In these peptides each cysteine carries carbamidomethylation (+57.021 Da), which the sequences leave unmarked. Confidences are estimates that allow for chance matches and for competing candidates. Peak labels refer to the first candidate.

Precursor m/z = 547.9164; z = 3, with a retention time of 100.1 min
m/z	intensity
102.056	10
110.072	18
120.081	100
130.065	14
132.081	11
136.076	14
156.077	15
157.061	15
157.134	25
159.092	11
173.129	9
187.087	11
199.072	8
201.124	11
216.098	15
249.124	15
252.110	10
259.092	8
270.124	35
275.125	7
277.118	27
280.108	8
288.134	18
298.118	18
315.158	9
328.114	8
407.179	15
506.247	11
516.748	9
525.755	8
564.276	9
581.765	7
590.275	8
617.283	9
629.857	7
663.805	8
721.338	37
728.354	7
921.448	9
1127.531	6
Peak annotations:
ion	m/z
y1+	156.077
y3+	407.179
y4+	506.247
y6+	721.338
y8+	921.448
y9++	525.755
y10++	590.275
y11++	663.805
y2-H2O+	275.125
y5-NH3+	617.283
y9-H2O++	516.748
y10-NH3++	581.765
b2-H2O+	298.118
a1+	102.056
a2+	288.134
internal SL-CO	173.129
internal SL	201.124
internal SQ	216.098
internal FE-CO	249.124
internal NH	252.110
internal EE	259.092
internal FE	277.118
imm H	110.072
imm F	120.081
imm W	159.092
Likeliest peptide: EWFEESLSQVNHH, probability 99%
Share of listed intensity explained: 69%
Protein's organism: Homo sapiens
Stretches of unproven order: E1-W2, S6-L7, S8-Q9, N11-H12

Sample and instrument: Origin (species): Homo sapiens. Sample conditions: material: formalin-fixed paraffin-embedded tumor tissue; clinical group: diffuse large B-cell lymphoma; mixed: patient tumor and super-SILAC cell line standard; extract: tryptic peptides, strong anion exchange fractionation. The fragments were produced by HCD.